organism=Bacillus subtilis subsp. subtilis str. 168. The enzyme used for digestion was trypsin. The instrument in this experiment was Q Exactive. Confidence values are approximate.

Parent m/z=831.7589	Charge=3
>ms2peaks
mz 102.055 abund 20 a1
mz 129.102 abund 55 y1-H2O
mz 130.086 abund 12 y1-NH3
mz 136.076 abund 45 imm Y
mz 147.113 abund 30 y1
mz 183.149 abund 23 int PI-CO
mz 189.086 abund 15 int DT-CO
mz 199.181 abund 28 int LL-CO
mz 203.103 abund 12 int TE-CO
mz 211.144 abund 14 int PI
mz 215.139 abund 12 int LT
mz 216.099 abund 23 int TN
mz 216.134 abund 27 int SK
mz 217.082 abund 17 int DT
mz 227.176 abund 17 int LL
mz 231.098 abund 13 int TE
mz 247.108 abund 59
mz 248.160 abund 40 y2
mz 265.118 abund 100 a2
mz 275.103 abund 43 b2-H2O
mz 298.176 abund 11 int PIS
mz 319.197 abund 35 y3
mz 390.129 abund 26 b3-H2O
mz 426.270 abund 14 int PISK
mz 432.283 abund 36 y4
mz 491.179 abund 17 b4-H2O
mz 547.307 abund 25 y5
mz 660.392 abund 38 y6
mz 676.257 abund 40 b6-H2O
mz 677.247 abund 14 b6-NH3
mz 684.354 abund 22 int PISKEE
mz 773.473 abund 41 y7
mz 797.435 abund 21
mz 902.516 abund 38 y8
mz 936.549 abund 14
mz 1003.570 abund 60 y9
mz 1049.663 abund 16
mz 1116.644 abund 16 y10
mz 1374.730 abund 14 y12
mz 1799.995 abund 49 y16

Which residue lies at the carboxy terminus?
Lysine, K.

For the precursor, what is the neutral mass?
Multiplying (m/z − 1.00728) by 3 gives a neutral mass of 2492.255 Da.

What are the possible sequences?
EYDTNAPISKEELTELLDLATK
Confidence: 0.99

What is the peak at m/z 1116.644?
m/z: 1116.644 | Ion: y10 | Description: the last 10 residues (LTELLDLATK), charge 1+

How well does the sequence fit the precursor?
Calc. m/z 831.7584, error +0.6 ppm.